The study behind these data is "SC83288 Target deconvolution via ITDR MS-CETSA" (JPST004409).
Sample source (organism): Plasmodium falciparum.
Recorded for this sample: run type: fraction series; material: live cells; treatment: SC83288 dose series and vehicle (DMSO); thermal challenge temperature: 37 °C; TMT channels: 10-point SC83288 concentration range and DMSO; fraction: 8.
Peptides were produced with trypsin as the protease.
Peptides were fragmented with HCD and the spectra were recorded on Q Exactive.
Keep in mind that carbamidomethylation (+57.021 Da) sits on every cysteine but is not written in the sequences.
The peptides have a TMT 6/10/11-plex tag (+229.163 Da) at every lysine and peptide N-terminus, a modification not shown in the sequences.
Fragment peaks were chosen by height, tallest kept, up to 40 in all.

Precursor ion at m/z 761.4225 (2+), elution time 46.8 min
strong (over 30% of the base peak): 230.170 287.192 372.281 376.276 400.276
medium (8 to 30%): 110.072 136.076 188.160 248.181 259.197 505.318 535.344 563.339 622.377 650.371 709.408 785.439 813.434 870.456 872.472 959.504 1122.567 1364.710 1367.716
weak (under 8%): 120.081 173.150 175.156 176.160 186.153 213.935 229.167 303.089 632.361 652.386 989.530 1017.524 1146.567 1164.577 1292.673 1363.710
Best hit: GIYSYGFEK (very strong, 99%)
Formula: C67[13C]8H110N12[15N]2O19 | Monoisotopic mass: 1520.8281 Da | Error: +1.6 ppm | Intensity explained: 84% | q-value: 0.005 | Protein: RNA helicase (Q2PZH3) | Order not fixed by the main ion series: none
Matched peaks:
376.276  y1
505.318  y2
652.386  y3
709.408  y4
872.472  y5
959.504  y6
1122.567  y7
287.192  b1
400.276  b2
563.339  b3
650.371  b4
813.434  b5
870.456  b6
1017.524  b7
1146.567  b8
632.361  b4-H2O
259.197  a1
372.281  a2
535.344  a3
622.377  a4
785.439  a5
989.530  a7
120.081  imm. F
136.076  imm. Y
230.170  whole tag